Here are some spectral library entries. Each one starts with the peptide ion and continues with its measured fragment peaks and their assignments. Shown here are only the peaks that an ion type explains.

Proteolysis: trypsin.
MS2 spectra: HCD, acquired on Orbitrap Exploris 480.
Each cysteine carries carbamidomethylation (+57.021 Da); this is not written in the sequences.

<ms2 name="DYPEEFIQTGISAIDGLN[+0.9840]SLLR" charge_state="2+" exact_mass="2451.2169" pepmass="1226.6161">
<m_z>120.081 136.076 175.119 199.108 199.182 227.102 227.177 251.104 277.120 279.099 288.205 356.145 373.173 401.286 488.320 503.214 603.352 753.314 763.290 773.454 781.304 888.482 894.390 1001.567 1022.455 1072.602 1078.562 1087.573 1123.495 1159.634 1272.732 1329.741 1412.774 1430.787 1540.849 1541.826 1558.846 1653.912 1671.931 1818.997 2077.077</m_z>
<abundance>11 11 27 16 11 43 11 10 9 6 8 94 10 5 36 70 11 8 4 75 37 36 16 24 5 29 8 10 6 94 24 100 6 90 25 34 98 6 57 32 6</abundance>
<label>"Imm-F" "Imm-Y" "y1" "int PE-CO" "int LL-CO" "int PE" "int LL" "a2" "int EF" "b2" "y2" "int PEE" "int GLN[+0.9840]S" "y3" "y4" "int PEEF" "y5" "a6" "b6-H2O" "y7" "b6" "y8" "b7" "y9" "b8" "y10" "y20-H2O++" "y20++" "b9" "y11" "y12" "y13" "y14-H2O" "y14" "y15-H2O" "y15-NH3" "y15" "y16-H2O" "y16" "y17" "y19"</label>
</ms2>
How sure: almost certain

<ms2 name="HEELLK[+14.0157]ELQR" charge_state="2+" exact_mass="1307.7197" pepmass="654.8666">
<m_z>157.109 158.092 175.119 215.138 239.113 243.133 249.098 267.108 303.176 378.139 396.150 416.261 457.294 481.236 509.233 512.810 521.815 545.303 577.327 586.338 594.320 622.319 687.414 800.498 893.470 913.582 1006.548 1024.615 1025.602 1042.624 1171.667</m_z>
<abundance>28 9 89 10 35 4 15 74 7 24 20 20 4 7 22 8 31 23 6 45 6 16 36 37 10 40 6 8 9 100 75</abundance>
<label>"y1-H2O" "y1-NH3" "y1" "int EL-CO" "a2" "int EL" "b2-H2O" "b2" "y2" "b3-H2O" "b3" "y3" "y7++" "a4" "b4" "y8-H2O++" "y8++" "y4" "y9-H2O++" "y9++" "a5" "b5" "y5" "y6" "b7" "y7" "b8" "y8-H2O" "y8-NH3" "y8" "y9"</label>
</ms2>
How sure: highly likely

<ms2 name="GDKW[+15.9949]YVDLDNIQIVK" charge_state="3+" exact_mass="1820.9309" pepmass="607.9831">
<m_z>129.102 130.086 136.076 147.113 159.093 246.180 283.141 301.152 343.163 356.194 359.266 470.300 471.220 485.216 487.324 503.227 600.407 638.295 666.287 714.451 765.360 829.473 880.389 942.569 1057.605</m_z>
<abundance>77 26 100 45 10 20 12 11 11 9 14 10 10 10 19 10 14 10 48 23 13 43 27 10 17</abundance>
<label>"y1-H2O" "y1-NH3" "Imm-Y" "y1" "Imm-W" "y2" "b3-H2O" "b3" "int LDN" "int NIQ" "y3" "y4-NH3" "int DNIQ" "b4-H2O" "y4" "b4" "y5" "a5" "b5" "y6" "b6" "y7" "b7" "y8" "y9"</label>
</ms2>
How sure: highly likely